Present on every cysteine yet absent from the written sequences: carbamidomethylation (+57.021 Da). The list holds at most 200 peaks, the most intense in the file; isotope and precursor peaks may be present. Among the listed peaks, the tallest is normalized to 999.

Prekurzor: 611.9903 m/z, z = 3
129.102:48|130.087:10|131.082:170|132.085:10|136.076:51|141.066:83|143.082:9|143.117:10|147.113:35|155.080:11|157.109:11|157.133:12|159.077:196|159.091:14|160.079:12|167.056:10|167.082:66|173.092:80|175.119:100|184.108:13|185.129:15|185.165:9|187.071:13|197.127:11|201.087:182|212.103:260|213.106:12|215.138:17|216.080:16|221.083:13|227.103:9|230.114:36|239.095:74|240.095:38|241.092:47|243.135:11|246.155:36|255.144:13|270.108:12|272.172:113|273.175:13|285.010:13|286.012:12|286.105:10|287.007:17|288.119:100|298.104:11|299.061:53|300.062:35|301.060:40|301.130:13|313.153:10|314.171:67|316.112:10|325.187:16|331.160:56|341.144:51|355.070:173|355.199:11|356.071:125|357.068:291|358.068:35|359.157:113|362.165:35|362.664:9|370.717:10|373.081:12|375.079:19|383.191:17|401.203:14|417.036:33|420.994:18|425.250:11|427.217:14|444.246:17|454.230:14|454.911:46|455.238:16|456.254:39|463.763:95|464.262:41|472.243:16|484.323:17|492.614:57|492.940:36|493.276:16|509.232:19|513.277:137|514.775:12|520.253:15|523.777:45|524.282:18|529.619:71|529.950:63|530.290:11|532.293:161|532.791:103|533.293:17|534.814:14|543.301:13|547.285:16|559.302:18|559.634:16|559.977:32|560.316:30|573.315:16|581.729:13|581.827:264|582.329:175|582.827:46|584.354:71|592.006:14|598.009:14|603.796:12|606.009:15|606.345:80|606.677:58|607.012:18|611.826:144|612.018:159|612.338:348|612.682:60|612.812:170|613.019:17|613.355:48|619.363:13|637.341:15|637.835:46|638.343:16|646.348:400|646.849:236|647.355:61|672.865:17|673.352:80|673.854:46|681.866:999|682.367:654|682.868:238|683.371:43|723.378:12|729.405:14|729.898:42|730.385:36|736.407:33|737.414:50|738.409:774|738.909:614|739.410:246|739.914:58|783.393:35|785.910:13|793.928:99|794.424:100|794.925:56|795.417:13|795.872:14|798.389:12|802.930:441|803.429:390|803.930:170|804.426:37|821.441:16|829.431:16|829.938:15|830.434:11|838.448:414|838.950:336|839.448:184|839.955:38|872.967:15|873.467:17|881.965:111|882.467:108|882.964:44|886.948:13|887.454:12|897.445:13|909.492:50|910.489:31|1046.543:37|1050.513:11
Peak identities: 681.87 -> y12 2+ | 738.41 -> y13 2+ | 682.37 -> y12 2+ M+1 | 738.91 -> y13 2+ M+1 | 802.93 -> y14 2+ | 838.45 -> y15 2+ | 646.35 -> y11 2+ | 803.43 -> y14 2+ M+1 | 838.95 -> y15 2+ M+1 | 581.83 -> y10 2+ | 212.10 -> b3-H2O | 739.41 -> y13 2+ M+2 | 682.87 -> y12 2+ M+2 | 646.85 -> y11 2+ M+1 | 159.08 -> b2 | 839.45 -> y15 2+ M+2 | 201.09 -> internal AE | 582.33 -> y10 2+ M+1 | 803.93 -> y14 2+ M+2 | 131.08 -> a2 | 532.29 -> y9 2+ | 272.17 -> y2 | 359.16 -> b4 | 881.97 -> y16 2+ | 882.47 -> y16 2+ M+1 | 532.79 -> y9 2+ M+1 | 175.12 -> y1 | 288.12 -> internal SAE | 794.42 -> y14-H2O 2+ M+1 | 793.93 -> y14-H2O 2+ | 463.76 -> y8 2+ | 141.07 -> b2-H2O | 673.35 -> y12-NH3 2+ | 173.09 -> internal AE-CO | 314.17 -> internal AEL | 647.36 -> y11 2+ M+2 | 739.91 -> y13 2+ M+3 | 331.16 -> a4 | 794.93 -> y14-H2O 2+ M+2 | 341.14 -> b4-H2O | 909.49 -> y8-NH3 | 673.85 -> y12-NH3 2+ M+1 | 637.84 -> y11-NH3 2+ | 582.83 -> y10 2+ M+2 | 523.78 -> y9-NH3 2+ | 882.96 -> y16 2+ M+2 | 683.37 -> y12 2+ M+3 | 729.90 -> y13-NH3 2+ | 464.26 -> y8 2+ M+1 | 456.25 -> y4 | 839.96 -> y15 2+ M+3 | 804.43 -> y14 2+ M+3 | 1046.54 -> y9-NH3 | 230.11 -> b3 | 910.49 -> y8-NH3 M+1 | 559.30 -> y15 3+ | 524.28 -> y9-NH3 2+ M+1 | 533.29 -> y9 2+ M+2 | 873.47 -> y16-H2O 2+ M+1 | 444.25 -> a5 | 215.14 -> internal EL-CO | 672.87 -> y12-H2O 2+ | 559.63 -> y15 3+ M+1 | 472.24 -> b5 | 573.32 -> y10-NH3 2+ | 185.13 -> internal LA | 872.97 -> y16-H2O 2+ | 637.34 -> y11-H2O 2+ | 729.41 -> y13-H2O 2+ | 401.20 -> internal SAEL | 454.23 -> b5-H2O | 255.14 -> y2-NH3 | 273.18 -> y2 M+1 | 160.08 -> b2 M+1 | 157.13 -> internal LA-CO | 270.11 -> internal SAE-H2O | 213.11 -> b3-H2O M+1 | 157.11 -> y1-H2O | 243.14 -> internal EL | 132.09 -> a2 M+1 | 313.15 -> internal QPS
Possible sequences:
* ASAELAEVHSVRQPSPR 0.99
Chemical formula: C77H128N26O26
Calculated mass: 1832.9493 Da
Precursor error: -0.1 ppm
Matched intensity: 73%
Bonds covered: 12 of 16
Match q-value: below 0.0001
From protein: UTP--glucose-1-phosphate uridylyltransferase (galU, Q0RC10)
Taxon: Frankia alni
Neutral mass: 1832.949 Da
Order taken from the database: S10-Q13, P14-S15

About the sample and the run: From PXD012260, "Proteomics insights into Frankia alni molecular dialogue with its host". Organism: Frankia alni ACN14a. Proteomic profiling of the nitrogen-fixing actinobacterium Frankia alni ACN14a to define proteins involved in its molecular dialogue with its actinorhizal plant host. Proteins were subjected to digestion with trypsin. Spectra from Q Exactive.